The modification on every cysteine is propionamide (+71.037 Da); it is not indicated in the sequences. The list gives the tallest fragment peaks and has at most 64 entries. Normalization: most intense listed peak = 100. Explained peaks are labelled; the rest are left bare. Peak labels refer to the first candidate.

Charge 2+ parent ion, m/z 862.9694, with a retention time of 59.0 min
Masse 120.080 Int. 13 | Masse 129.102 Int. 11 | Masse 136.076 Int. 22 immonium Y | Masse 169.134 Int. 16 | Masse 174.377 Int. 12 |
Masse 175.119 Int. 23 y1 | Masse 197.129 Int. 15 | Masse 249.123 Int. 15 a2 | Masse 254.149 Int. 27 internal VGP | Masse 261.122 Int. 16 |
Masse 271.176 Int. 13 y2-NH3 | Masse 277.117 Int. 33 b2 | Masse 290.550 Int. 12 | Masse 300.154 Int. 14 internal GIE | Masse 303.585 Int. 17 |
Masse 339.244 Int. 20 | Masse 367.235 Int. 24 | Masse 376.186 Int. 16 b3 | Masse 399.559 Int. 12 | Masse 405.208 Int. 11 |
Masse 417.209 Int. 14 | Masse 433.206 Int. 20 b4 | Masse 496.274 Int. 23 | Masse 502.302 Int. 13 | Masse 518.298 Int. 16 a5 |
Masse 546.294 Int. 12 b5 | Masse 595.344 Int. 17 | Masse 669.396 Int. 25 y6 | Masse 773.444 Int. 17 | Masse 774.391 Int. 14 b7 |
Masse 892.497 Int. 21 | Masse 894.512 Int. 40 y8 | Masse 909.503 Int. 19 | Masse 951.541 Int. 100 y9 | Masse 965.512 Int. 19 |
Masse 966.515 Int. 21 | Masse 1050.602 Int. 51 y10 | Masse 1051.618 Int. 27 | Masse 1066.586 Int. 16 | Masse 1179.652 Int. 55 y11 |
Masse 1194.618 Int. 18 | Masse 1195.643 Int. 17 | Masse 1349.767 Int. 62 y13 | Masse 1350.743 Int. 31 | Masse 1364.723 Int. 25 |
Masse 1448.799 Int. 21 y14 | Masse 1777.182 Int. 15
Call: YP(ox)VGIEVGPQPQGVLR (more likely than not, 65%); alternatively none of these (less likely, 35%)
Measured neutral mass: 1723.924 Da

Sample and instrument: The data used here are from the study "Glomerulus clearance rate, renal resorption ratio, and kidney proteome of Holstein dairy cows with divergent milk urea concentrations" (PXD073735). Source organism: Bos taurus. The sample: strain: German Holstein; material: kidney cortex and medulla; medium: total mixed ration, 15% crude protein. The protein sample was treated with trypsin for digestion. What were the spectra measured on? Q Exactive HF.